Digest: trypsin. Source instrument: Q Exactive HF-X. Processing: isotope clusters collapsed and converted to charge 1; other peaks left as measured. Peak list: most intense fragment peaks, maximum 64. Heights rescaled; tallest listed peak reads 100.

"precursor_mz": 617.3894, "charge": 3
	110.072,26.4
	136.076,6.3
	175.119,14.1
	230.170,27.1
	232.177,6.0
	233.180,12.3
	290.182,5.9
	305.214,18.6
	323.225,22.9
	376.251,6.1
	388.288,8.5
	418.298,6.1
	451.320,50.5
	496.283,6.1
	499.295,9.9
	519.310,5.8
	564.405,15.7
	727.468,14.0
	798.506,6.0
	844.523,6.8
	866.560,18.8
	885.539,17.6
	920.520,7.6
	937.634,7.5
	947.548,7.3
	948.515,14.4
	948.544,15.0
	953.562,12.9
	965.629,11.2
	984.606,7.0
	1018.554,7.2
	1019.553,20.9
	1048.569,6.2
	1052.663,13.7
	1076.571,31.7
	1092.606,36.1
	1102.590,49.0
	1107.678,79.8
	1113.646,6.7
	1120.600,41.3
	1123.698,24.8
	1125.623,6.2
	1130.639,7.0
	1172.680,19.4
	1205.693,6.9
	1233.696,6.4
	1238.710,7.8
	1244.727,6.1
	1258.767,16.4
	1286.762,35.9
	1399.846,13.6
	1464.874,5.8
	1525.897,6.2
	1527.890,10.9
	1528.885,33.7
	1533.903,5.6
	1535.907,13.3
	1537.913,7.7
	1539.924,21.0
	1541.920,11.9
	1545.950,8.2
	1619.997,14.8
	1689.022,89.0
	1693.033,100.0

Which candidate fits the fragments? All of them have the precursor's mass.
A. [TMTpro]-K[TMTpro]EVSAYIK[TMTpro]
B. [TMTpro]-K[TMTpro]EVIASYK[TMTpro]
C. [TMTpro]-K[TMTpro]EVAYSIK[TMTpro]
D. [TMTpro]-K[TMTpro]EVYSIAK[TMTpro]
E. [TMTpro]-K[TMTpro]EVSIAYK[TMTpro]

A: [TMTpro]-K[TMTpro]EVSAYIK[TMTpro].

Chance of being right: 0.99
Interpreted peaks:
mz,ion
136.076,imm Y
305.214,intact tag
451.320,y1
564.405,y2
727.468,y3
798.506,y4
866.560,b2
885.539,y5
937.634,a3
965.629,b3
984.606,y6
1052.663,b4
1113.646,y7
1123.698,b5
1258.767,a6
1286.762,b6
1399.846,b7